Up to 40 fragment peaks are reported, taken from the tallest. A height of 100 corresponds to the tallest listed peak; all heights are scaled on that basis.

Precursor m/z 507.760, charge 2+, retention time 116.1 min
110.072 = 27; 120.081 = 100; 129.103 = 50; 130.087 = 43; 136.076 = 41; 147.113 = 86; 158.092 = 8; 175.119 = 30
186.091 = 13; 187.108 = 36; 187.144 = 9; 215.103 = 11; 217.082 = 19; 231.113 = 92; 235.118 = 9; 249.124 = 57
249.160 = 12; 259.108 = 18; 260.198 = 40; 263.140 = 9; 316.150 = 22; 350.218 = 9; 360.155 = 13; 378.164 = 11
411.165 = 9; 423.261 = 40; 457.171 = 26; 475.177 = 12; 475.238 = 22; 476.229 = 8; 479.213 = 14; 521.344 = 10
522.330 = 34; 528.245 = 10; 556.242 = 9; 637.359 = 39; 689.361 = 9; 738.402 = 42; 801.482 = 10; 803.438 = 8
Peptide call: EFTN(deam)VYIK
Probability: 99%
Could also be: nothing close
PTMs: deamidation on N4 | Bond coverage: 6 of 7
Annotation: y1 147.113, y2 260.198, y3 423.261, y4 522.330, y5 637.359, y6 738.402, b3 378.164, y1-H2O 129.103, y1-NH3 130.087, b2-H2O 259.108, b3-H2O 360.155, a2 249.124, internal-N(deam)V-CO 187.108, internal-N(deam)V 215.103, internal-TN(deam) 217.082, internal-VY 263.140, internal-TN(deam)V 316.150, internal-TN(deam)VY 479.213, imm. F 120.081, imm. Y 136.076

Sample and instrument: Biological source: Homo sapiens. Conditions of this sample: strain: HEK293T; material: cells; method: Q Exactive, data-dependent MS/MS. Proteolysis was carried out with trypsin. Frag. method: HCD.